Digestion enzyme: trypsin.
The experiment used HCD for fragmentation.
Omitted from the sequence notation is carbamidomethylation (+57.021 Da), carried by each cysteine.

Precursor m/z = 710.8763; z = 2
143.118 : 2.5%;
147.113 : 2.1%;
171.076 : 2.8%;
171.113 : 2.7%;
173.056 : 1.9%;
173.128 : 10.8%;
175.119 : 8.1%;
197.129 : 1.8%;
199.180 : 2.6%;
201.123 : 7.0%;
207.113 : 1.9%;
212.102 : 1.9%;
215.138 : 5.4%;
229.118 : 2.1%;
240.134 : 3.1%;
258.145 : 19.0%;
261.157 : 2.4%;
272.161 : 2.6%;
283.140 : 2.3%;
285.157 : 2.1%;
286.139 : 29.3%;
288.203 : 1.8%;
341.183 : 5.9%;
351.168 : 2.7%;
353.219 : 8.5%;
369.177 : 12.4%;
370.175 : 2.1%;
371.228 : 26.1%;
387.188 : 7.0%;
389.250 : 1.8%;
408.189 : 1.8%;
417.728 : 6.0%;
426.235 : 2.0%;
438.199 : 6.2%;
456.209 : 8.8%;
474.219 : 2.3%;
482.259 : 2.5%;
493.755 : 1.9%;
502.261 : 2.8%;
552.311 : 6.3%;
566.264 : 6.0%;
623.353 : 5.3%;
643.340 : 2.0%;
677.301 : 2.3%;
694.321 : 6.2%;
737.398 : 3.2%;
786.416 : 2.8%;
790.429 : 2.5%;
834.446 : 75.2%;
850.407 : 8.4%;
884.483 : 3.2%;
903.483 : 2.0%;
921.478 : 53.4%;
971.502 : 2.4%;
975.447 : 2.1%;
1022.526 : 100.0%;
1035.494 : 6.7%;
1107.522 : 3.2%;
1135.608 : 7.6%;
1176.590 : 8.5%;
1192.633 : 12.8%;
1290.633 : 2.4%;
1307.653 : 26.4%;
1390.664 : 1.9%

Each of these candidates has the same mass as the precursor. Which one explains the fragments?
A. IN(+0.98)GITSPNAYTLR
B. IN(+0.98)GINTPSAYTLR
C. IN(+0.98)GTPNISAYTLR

A: IN(+0.98)GITSPNAYTLR. Compare the matched b and y ions: 15 for A, 11 for B and 11 for C.

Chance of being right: 0.99
Assignments: internal GI-CO (143.118) | internal GI (171.113) | internal N(+0.98)G (173.056) | y1 (175.119) | internal IT-H2O (197.129) | a2 (201.123) | internal PN (212.102) | internal IT (215.138) | b2 (229.118) | a3 (258.145) | internal GIT (272.161) | internal PNA (283.140) | b3 (286.139) | y2 (288.203) | internal N(+0.98)GIT (387.188) | y3 (389.250) | y7^2 (417.728) | b5-H2O (482.259) | y4 (552.311) | y5 (623.353) | y6 (737.398) | y7 (834.446) | y8 (921.478) | y9 (1022.526) | y10 (1135.608) | y11 (1192.633) | y12-NH3 (1290.633) | y12 (1307.653)